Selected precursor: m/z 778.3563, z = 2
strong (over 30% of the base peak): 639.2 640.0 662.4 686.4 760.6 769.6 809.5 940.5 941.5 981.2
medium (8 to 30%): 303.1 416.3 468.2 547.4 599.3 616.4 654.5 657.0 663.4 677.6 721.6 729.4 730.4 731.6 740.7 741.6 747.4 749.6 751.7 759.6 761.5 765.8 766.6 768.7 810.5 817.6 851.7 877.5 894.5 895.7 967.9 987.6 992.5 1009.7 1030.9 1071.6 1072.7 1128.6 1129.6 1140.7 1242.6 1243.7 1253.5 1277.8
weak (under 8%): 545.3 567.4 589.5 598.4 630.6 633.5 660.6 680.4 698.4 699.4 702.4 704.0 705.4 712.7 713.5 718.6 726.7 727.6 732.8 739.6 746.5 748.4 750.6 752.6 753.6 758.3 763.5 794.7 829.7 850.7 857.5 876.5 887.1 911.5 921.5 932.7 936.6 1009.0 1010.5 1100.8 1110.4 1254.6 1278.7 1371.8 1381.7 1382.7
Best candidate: LAENGMMFDMLQR
Assignment confidence: very strong
Modifications: none; Precursor mass error: -0.8 ppm; Bonds covered: 11 of 12; Residues whose order the peaks leave open: L1-A2
Annotated peaks: [(303.1, "y2"), (416.3, "y3"), (468.2, "b5-NH3"), (547.4, "y4"), (598.4, "b6-H2O"), (599.3, "b6-NH3"), (616.4, "b6"), (662.4, "y5"), (663.4, "y5 M+1"), (686.4, "y11²⁺"), (729.4, "b7-H2O"), (730.4, "b7-NH3"), (747.4, "b7"), (748.4, "b7 M+1"), (769.6, "p-H2O²⁺"), (809.5, "y6"), (810.5, "y6 M+1"), (876.5, "b8-H2O"), (877.5, "b8-NH3"), (894.5, "b8"), (940.5, "y7"), (941.5, "y7 M+1"), (992.5, "b9-NH3"), (1071.6, "y8"), (1072.7, "y8 M+1"), (1128.6, "y9"), (1129.6, "y9 M+1"), (1140.7, "b10"), (1242.6, "y10"), (1243.7, "y10 M+1"), (1253.5, "b11"), (1254.6, "b11 M+1"), (1371.8, "y11"), (1381.7, "b12"), (1382.7, "b12 M+1")]

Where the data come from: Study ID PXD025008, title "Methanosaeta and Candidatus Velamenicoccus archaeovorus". Experimental condition: run type: fraction series; organism: Methanosaeta and Candidatus Velamenicoccus archaeovorus (enrichment culture); material: cells; medium: methanogenic medium with limonene as carbon source; fraction: gel slice 10. Protease for the digest: trypsin. Acquisition: CID on LTQ Orbitrap Velos. Fragment tolerance: 0.5 m/z.